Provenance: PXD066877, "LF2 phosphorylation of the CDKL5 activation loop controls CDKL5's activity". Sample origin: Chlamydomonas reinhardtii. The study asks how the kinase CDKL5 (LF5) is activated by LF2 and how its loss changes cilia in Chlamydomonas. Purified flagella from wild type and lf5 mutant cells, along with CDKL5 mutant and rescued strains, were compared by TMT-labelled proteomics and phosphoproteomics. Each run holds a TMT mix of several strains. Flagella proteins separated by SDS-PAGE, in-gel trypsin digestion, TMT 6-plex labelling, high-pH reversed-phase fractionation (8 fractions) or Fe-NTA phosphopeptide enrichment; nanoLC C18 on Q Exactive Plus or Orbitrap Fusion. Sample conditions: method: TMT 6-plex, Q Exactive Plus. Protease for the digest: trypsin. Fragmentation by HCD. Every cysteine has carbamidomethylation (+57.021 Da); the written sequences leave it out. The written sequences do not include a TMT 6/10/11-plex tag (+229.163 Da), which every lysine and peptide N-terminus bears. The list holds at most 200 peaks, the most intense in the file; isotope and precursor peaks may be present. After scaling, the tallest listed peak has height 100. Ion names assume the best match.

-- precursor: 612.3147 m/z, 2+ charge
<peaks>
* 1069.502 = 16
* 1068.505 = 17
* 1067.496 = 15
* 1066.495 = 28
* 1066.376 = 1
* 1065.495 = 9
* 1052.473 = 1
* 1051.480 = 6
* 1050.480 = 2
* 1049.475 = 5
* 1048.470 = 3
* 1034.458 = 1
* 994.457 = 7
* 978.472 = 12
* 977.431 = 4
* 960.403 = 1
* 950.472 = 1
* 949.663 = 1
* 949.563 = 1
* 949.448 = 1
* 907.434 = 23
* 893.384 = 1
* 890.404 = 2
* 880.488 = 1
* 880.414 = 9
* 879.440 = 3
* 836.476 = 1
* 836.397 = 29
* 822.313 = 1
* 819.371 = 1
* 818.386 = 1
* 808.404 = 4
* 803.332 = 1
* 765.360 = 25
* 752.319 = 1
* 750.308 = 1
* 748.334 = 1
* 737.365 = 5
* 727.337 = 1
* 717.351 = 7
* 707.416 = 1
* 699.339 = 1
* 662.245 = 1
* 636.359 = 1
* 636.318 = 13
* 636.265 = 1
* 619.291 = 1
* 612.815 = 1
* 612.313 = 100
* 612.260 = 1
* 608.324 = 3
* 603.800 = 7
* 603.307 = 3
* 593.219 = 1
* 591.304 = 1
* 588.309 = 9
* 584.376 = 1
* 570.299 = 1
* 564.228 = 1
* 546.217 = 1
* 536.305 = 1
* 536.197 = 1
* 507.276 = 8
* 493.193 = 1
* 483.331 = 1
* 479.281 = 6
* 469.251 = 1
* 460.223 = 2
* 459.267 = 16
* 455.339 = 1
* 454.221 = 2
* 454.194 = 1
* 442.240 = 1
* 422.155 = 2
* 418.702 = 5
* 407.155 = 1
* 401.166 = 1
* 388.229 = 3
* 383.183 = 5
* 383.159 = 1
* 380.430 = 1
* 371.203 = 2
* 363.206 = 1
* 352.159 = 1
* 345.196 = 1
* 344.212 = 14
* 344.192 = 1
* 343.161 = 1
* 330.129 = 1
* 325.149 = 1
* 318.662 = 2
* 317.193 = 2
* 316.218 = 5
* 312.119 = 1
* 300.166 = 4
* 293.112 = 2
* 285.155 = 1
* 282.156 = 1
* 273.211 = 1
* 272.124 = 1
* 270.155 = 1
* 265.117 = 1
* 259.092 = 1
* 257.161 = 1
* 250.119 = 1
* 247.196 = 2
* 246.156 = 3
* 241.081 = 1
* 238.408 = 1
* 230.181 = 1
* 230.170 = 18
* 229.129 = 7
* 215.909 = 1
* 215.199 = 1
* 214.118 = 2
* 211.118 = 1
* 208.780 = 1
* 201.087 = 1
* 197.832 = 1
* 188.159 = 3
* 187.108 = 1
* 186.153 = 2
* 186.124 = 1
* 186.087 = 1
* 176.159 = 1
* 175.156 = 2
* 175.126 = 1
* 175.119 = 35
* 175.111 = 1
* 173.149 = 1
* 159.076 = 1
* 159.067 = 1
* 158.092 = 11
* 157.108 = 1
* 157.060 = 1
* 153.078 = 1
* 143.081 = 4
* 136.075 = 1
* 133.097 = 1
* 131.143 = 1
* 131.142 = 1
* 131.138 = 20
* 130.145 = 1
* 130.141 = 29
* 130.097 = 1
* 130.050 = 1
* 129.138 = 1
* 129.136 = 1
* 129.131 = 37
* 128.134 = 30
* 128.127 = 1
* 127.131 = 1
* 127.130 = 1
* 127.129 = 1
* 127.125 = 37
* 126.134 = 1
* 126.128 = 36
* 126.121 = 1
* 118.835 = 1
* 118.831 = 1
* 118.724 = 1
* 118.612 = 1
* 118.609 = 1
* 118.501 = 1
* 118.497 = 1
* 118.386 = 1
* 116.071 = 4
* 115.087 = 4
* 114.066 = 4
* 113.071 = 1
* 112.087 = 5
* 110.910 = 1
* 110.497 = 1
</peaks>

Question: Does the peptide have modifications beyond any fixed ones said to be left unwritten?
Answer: The answer is no.

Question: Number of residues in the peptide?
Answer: 9 residues long.

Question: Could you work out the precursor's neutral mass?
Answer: 1222.615 Da, found by subtracting 1.00728 from the m/z and multiplying the difference by 2.

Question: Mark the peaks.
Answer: 112.087 -> immonium R-NH3 | 115.087 -> internal AA-CO | 126.121 -> reporter | 126.128 -> reporter | 126.134 -> reporter | 127.125 -> reporter | 127.129 -> reporter | 127.130 -> reporter | 127.131 -> reporter | 128.127 -> reporter | 128.134 -> reporter | 129.131 -> reporter | 129.136 -> reporter | 129.138 -> reporter | 130.141 -> reporter | 130.145 -> reporter | 131.138 -> reporter | 131.142 -> reporter | 131.143 -> reporter | 136.075 -> immonium Y | 143.081 -> internal AA | 157.108 -> y1-H2O | 158.092 -> y1-NH3 | 175.119 -> y1 | 201.087 -> internal EA | 214.118 -> internal AAA | 229.129 -> y2-NH3 | 230.170 -> whole tag | 241.081 -> internal EE-H2O | 246.156 -> y2 | 259.092 -> internal EE | 265.117 -> internal YE-CO | 272.124 -> internal EAA | 285.155 -> internal AAAA | 293.112 -> internal YE | 300.166 -> y3-NH3 | 312.119 -> internal EEA-H2O | 316.218 -> a1 | 317.193 -> y3 | 330.129 -> internal EEA | 343.161 -> internal EAAA | 344.212 -> b1 | 371.203 -> y4-NH3 | 388.229 -> y4 | 401.166 -> internal EEAA | 422.155 -> internal YEE | 442.240 -> y5-NH3 | 459.267 -> y5 | 479.281 -> a2 | 493.193 -> internal YEEA | 507.276 -> b2 | 570.299 -> y6-H2O | 588.309 -> y6 | 603.307 -> p-H2O^2 | 603.800 -> p-NH3^2 | 608.324 -> a3 | 612.313 -> p^2 | 612.815 -> p^2 M+1 | 619.291 -> b3-NH3 | 636.318 -> b3 | 699.339 -> y7-H2O | 717.351 -> y7 | 737.365 -> a4 | 748.334 -> b4-NH3 | 765.360 -> b4 | 808.404 -> a5 | 818.386 -> b5-H2O | 819.371 -> b5-NH3 | 836.397 -> b5 | 879.440 -> a6 | 880.414 -> y8 | 890.404 -> b6-NH3 | 907.434 -> b6 | 950.472 -> a7 | 978.472 -> b7

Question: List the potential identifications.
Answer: NYEEAAAAR - secure, 99%